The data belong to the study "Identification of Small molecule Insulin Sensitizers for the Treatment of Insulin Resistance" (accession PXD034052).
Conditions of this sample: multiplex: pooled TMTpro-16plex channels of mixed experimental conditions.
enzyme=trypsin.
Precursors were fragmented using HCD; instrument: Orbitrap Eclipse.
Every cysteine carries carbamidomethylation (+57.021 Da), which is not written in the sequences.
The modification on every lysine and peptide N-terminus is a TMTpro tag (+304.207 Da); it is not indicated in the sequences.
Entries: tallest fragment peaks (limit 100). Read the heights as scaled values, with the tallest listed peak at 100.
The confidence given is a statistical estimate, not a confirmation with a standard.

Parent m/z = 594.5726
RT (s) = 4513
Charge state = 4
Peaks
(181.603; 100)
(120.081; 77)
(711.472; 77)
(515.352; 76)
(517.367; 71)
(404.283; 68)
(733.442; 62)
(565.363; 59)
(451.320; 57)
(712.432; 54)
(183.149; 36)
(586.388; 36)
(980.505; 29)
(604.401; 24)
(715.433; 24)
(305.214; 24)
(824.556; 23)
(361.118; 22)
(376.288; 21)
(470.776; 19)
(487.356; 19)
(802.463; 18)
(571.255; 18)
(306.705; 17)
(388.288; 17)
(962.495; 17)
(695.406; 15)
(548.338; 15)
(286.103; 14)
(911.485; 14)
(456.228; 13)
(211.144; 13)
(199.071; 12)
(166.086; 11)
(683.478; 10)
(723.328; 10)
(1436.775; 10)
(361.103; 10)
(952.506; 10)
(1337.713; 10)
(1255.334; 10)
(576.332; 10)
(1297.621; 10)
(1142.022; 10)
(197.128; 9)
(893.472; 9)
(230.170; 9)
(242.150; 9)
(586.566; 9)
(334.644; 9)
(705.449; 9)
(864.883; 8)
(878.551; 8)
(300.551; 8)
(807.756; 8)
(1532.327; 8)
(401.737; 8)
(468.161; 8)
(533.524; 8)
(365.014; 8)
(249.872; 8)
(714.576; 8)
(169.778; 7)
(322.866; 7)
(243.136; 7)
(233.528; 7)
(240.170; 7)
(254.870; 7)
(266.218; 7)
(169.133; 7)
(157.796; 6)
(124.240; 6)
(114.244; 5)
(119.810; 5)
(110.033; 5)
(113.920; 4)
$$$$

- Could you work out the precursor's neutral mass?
  2374.261 Da [(m/z − 1.00728) × 4].

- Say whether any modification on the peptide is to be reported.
  No, nothing to report.

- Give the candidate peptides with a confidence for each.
  VLSECSPLMNDIFNK (confidence 99%)

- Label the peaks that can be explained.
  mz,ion
120.081,immonium F
517.367,b2+
404.283,b1+
733.442,b4+
565.363,y2+
451.320,y1+
712.432,y3+
183.149,PL-CO internal
586.388,b3-H2O+
980.505,b6+
604.401,b3+
715.433,b4-H2O+
305.214,cleaved tag
361.118,MND internal
376.288,a1+
470.776,y5++
571.255,PLMND internal
962.495,b6-H2O+
695.406,y3-NH3+
548.338,y2-NH3+
456.228,PLMN internal
211.144,PL internal
952.506,a6+
893.472,b5+
705.449,a4+

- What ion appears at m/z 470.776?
  At m/z 470.776 the ion is y5++, which denotes the last 5 residues (DIFNK), charge 2+.